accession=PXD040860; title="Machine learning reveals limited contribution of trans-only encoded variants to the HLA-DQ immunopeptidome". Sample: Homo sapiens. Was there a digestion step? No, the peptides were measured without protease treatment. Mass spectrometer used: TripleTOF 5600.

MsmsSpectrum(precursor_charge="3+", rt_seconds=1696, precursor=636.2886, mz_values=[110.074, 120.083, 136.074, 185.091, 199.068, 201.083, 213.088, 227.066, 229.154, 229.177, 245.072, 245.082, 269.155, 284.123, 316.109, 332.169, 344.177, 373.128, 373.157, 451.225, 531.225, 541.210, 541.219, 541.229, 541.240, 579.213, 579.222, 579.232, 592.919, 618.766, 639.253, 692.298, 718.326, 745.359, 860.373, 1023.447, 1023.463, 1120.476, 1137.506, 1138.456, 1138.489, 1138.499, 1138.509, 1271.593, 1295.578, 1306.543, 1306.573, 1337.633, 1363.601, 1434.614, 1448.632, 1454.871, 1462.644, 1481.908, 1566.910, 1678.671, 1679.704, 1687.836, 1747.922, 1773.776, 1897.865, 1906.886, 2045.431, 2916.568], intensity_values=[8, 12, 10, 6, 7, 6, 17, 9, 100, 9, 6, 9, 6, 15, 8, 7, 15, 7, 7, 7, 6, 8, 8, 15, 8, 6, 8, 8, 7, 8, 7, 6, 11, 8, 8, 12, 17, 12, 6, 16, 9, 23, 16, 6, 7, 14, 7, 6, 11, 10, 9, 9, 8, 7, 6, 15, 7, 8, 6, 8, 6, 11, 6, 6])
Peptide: DPAYLHYYDPAGAEDPL, 99%
PTMs: none | Calculated monoisotopic mass: 1905.8421 Da | Mass error: +1.0 ppm | Bond coverage: 9 of 16 | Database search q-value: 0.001 | Measured neutral mass: 1905.844 Da | Residues whose order the peaks leave open: D1-P2, Y4-Y8, P10-A11, P16-L17
Peak annotations: imm. H at 110.07, imm. Y at 136.07, a2 at 185.09, b2 at 213.09, y2 at 229.15, b3 at 284.12, y3 at 344.18, internal-HYYD at 579.22, b8 at 1023.46, b9-H2O at 1120.48, b9 at 1138.49, b11 at 1306.57, b12 at 1363.60, b13 at 1434.61, b15 at 1678.67